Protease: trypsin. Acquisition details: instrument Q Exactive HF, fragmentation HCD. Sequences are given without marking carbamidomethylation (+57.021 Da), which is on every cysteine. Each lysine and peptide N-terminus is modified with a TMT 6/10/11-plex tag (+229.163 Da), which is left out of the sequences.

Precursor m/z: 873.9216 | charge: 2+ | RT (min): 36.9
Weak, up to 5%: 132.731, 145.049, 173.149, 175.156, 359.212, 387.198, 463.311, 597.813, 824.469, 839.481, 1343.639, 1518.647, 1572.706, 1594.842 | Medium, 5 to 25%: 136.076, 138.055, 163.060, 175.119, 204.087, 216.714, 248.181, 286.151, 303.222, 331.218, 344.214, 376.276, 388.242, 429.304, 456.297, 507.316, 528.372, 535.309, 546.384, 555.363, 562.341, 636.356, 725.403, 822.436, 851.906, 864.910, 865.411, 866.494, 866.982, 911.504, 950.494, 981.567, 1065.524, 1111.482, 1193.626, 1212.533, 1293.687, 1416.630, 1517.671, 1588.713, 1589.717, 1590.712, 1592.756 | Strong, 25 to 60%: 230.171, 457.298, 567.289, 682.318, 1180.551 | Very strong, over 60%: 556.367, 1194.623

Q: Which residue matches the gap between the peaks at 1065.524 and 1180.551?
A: The separation is 115.027, consistent with aspartate (D) at residue mass 115.027.

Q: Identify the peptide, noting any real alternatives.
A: TGFTWQDDYTQR
Confidence: 99%

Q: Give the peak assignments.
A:
Y immonium: 136.076
y1: 175.119
tag ion: 230.171
y2-NH3: 286.151
a1: 303.222
b1: 331.218
y3-NH3: 387.198
b2: 388.242
a3: 507.316
b3: 535.309
y4: 567.289
b4: 636.356
y5: 682.318
b5: 822.436
prec-H2O 2+: 864.910
prec-NH3 2+: 865.411
b6: 950.494
b7: 1065.524
y8: 1111.482
b8: 1180.551
y9: 1212.533
y11: 1416.630
b11: 1572.706

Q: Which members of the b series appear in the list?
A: b1, b2, b3, b4, b5, b6, b7, b8 and b11.

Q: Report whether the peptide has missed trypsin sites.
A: The peptide contains none.